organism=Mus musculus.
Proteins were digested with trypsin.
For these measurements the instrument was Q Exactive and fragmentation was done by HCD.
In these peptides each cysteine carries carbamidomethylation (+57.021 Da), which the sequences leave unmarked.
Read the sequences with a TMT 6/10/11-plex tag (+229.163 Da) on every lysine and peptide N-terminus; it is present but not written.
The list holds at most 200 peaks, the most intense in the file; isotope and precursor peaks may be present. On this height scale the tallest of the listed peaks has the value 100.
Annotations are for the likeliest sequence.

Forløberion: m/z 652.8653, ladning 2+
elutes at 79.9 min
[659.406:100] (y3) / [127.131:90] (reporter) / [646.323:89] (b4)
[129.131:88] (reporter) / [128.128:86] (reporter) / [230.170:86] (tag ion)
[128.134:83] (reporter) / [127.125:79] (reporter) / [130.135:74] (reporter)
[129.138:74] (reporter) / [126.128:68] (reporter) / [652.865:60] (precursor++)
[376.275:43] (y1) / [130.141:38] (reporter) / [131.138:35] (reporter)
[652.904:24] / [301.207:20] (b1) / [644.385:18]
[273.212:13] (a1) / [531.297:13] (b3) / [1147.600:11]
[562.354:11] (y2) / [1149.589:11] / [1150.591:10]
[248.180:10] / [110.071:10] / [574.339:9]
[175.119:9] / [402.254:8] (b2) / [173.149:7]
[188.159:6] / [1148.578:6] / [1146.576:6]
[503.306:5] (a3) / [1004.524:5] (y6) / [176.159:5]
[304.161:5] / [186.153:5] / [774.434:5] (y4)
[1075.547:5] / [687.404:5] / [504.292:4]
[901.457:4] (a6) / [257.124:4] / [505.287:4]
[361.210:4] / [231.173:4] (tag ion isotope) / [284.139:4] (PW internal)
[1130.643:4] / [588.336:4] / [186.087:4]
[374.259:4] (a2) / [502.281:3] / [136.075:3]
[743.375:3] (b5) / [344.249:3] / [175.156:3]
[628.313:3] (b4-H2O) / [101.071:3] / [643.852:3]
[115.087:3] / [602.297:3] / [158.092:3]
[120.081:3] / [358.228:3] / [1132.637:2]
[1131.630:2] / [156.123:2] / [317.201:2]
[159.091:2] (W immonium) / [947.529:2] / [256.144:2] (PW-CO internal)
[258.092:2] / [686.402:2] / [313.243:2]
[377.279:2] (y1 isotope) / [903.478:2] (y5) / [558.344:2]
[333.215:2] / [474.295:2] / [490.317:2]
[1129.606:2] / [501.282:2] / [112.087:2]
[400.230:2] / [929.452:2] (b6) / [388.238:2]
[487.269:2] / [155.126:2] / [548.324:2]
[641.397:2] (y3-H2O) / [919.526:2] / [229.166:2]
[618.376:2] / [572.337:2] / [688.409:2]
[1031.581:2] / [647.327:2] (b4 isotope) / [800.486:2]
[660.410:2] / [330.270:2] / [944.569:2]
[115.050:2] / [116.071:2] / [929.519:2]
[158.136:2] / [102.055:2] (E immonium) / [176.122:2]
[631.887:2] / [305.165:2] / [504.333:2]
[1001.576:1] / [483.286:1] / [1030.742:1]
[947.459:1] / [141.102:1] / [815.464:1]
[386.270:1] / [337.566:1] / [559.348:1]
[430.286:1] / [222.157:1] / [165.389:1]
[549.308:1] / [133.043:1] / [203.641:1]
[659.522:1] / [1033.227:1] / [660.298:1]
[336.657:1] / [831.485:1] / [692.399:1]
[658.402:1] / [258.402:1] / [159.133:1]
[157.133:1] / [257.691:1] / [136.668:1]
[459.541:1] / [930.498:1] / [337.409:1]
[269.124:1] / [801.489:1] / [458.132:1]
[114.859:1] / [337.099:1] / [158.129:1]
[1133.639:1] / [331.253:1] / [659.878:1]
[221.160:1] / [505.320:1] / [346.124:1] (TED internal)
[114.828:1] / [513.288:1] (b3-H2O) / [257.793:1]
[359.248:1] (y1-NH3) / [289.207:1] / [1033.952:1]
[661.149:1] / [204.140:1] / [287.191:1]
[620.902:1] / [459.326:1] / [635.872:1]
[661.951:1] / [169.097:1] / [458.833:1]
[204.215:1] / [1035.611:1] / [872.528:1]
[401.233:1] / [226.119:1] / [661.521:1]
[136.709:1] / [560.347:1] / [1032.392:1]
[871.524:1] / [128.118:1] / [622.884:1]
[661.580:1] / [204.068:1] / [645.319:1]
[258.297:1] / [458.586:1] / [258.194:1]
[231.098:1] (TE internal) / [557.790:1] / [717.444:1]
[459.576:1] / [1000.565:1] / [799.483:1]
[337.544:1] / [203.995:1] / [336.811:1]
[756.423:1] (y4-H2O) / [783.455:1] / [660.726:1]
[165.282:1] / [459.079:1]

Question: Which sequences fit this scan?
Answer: ATEDPWK (confidence 99%)

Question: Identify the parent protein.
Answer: S-formylglutathione hydrolase (Esd, Q9R0P3), residues 109 to 115.

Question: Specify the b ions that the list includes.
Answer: b1, b2, b3, b4, b5 and b6.